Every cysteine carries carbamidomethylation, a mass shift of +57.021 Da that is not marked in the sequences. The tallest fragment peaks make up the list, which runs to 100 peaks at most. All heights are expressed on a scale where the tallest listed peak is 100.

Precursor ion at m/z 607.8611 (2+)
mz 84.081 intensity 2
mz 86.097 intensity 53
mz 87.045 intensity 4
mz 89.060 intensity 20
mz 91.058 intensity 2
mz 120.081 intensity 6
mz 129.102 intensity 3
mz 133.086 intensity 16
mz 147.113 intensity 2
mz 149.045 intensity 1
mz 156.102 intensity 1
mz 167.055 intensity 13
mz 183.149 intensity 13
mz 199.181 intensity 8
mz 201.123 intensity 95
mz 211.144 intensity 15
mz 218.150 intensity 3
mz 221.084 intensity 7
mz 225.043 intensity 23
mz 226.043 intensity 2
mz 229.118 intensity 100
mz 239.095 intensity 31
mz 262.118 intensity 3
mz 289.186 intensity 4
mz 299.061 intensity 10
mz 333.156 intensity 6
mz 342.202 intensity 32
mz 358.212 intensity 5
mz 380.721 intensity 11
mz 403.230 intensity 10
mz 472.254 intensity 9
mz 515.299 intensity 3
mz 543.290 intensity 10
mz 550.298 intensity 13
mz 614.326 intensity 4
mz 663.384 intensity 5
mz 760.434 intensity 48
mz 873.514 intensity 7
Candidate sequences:
1) DILLPLFNAAK, high
Precursor error: +0.5 ppm; Share of listed intensity explained: 77%; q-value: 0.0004; Source protein: isoleucine--tRNA ligase (LMXM_36_5620, E9ATZ6); Protein positions: 691-701; Species: Leishmania mexicana; Residues whose order the peaks leave open: D1-I2
Annotated peaks:
* 229.118 = b2
* 201.123 = a2
* 86.097 = imm(L/I)
* 760.434 = y7
* 342.202 = b3
* 211.144 = int(LP)
* 183.149 = int(LP-CO)
* 550.298 = y5
* 380.721 = y7++
* 403.230 = y4
* 543.290 = int(PLFNA)
* 472.254 = int(PLFN)
* 873.514 = y8
* 120.081 = imm(F)
* 333.156 = int(FNA)
* 663.384 = y6
* 358.212 = int(PLF)
* 614.326 = int(PLFNAA)
* 289.186 = y3
* 129.102 = y1-H2O
* 218.150 = y2
* 262.118 = int(FN)
* 147.113 = y1
* 84.081 = imm(K-NH3)

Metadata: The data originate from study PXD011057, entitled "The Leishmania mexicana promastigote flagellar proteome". The sample comes from Leishmania mexicana MHOM/GT/2001/U1103. Conditions of this sample: run type: fraction series; time: promastigote stage; material: deflagellated cell bodies; extract: detergent-soluble (1% octylglucoside supernatant); fraction: gel slice 3. Proteolytic enzyme: trypsin. Spectra were acquired on Q Exactive.